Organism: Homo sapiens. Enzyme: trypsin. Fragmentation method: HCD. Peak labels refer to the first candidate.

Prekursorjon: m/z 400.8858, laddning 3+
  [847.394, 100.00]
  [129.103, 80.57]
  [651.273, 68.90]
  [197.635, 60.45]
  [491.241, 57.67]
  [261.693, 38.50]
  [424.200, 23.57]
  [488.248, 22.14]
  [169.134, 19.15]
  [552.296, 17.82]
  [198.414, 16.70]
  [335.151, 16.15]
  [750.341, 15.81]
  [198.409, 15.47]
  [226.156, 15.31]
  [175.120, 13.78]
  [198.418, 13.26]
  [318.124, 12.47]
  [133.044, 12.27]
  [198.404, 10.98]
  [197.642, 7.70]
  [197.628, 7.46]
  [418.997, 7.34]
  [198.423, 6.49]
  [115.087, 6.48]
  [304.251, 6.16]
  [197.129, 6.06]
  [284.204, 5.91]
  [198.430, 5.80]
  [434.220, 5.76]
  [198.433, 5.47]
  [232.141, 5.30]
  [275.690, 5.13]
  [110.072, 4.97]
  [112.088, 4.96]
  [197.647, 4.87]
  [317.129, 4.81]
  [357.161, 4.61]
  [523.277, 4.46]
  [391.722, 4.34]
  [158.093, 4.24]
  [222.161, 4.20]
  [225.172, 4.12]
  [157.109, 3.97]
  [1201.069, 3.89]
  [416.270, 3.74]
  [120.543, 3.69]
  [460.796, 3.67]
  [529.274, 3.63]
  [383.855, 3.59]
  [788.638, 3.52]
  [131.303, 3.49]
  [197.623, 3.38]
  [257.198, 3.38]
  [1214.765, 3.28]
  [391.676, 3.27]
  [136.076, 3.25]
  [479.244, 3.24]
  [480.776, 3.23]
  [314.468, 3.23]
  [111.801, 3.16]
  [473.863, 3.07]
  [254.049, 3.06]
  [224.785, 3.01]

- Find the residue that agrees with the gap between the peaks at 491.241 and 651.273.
  The gap is 160.032, which matches cysteine (C) with carbamidomethylation, residue mass 160.031.

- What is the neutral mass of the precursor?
  The value is 1199.636 Da, the product of (m/z − 1.00728) and 3.

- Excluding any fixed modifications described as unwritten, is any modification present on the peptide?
  Yes. What should be reported: carbamidomethylation on C6 and carbamidomethylation on C9.

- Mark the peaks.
  112.088 is immonium R-NH3, 133.044 is immonium C(cam), 157.109 is y1-H2O, 158.093 is y1-NH3, 169.134 is PV-CO internal, 175.120 is y1, 197.129 is PV internal, 226.156 is b2, 257.198 is KK internal, 275.690 is b5++, 317.129 is VC(+57.02)G internal, 318.124 is y2-NH3, 335.151 is y2, 357.161 is PVC(+57.02) internal, 424.200 is y7++, 434.220 is y3, 488.248 is y8++, 491.241 is y4, 552.296 is y9++, 651.273 is y5, 750.341 is y6, 847.394 is y7

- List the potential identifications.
  PKKPVC(+57.02)GVC(+57.02)R, probability 0.99

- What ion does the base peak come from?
  The peak at m/z 847.394 is assigned to y7, which represents the last 7 residues (PVCGVCR), charge 1+.

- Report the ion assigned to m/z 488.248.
  The peak at m/z 488.248 is y8++: the last 8 residues (KPVCGVCR), charge 2+.

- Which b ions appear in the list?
  b2 and b5.

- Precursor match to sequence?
  The expected m/z is 400.8828, making the error +7.4 ppm.